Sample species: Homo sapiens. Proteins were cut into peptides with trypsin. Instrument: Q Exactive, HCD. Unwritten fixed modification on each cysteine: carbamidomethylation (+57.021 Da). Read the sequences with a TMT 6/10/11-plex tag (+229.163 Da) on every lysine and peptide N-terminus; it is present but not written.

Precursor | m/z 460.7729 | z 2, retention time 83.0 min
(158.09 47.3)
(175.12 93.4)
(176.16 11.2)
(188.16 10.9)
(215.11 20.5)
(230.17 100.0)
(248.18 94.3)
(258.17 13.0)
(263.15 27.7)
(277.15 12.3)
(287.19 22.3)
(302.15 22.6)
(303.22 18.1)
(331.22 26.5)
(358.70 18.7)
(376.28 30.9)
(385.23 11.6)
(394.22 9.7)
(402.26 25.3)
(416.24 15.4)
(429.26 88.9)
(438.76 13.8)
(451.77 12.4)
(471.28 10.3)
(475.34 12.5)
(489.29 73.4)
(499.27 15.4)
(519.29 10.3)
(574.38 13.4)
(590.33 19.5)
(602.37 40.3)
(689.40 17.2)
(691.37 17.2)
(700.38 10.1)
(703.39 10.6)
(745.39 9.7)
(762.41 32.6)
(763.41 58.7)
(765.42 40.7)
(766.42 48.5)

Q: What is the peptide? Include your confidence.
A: TASLSGR (99%)

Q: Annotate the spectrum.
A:
m/z 230.17: tag ion
m/z 175.12: y1
m/z 489.29: b3
m/z 158.09: y1-NH3
m/z 602.37: b4
m/z 331.22: b1
m/z 402.26: b2
m/z 302.15: y3-NH3
m/z 215.11: y2-NH3
m/z 590.33: y6
m/z 303.22: a1
m/z 689.40: b5
m/z 574.38: a4
m/z 451.77: parent-H2O++
m/z 471.28: b3-H2O
m/z 519.29: y5

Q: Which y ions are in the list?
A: y1, y5 and y6.

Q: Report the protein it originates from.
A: Ethylmalonyl-CoA decarboxylase (ECHDC1, Q9NTX5), residues 14 to 20.

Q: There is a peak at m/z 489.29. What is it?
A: It is b3 at m/z 489.29: the first 3 residues (TAS), charge 1+.